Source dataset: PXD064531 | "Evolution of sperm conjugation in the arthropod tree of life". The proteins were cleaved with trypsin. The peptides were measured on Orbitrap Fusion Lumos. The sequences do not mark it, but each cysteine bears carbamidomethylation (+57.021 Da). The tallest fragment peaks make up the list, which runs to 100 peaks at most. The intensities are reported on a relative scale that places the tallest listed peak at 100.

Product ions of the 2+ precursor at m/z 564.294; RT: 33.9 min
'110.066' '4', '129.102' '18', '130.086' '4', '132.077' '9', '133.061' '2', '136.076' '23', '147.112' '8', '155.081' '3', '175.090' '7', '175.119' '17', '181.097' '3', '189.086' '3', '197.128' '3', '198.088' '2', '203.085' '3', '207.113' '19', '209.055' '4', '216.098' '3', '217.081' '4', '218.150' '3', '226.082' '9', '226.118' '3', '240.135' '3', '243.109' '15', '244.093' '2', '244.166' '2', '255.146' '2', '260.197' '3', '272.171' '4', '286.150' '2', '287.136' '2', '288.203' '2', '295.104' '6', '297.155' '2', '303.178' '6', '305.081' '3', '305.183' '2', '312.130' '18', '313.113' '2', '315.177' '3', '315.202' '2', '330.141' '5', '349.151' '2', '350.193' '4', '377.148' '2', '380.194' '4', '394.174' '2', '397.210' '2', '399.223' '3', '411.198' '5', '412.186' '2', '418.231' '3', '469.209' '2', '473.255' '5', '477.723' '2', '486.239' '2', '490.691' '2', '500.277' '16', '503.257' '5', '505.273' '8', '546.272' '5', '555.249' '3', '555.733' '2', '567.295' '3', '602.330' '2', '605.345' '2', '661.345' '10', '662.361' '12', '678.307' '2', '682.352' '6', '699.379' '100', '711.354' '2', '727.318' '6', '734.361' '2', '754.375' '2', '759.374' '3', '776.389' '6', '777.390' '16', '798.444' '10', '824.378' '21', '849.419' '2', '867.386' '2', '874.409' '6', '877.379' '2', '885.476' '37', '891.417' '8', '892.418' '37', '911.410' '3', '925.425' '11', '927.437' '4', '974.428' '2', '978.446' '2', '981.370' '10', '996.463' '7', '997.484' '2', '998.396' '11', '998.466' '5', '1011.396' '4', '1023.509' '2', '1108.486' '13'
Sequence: NQSVPVAEQR
Confidence: 0.99
Formula: C46H78N16O17; Calculated mass: 1126.5731 Da; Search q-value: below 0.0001; Protein: Probable arginine--tRNA ligase, mitochondrial (g.15439, A0A1B6GG27); Position in protein: 536-545; Precursor neutral mass: 1126.573 Da
Peak assignments:
175.12 → y1
303.18 → y2
503.26 → y4
602.33 → y5
699.38 → y6
350.19 → y6(2+)
798.44 → y7
885.48 → y8
243.11 → b2
330.14 → b3
286.15 → y2-17
682.35 → y6-17
226.08 → b2-17
312.13 → b3-18
313.11 → b3-17
411.20 → b4-18
412.19 → b4-17
397.21 → int(PVAE)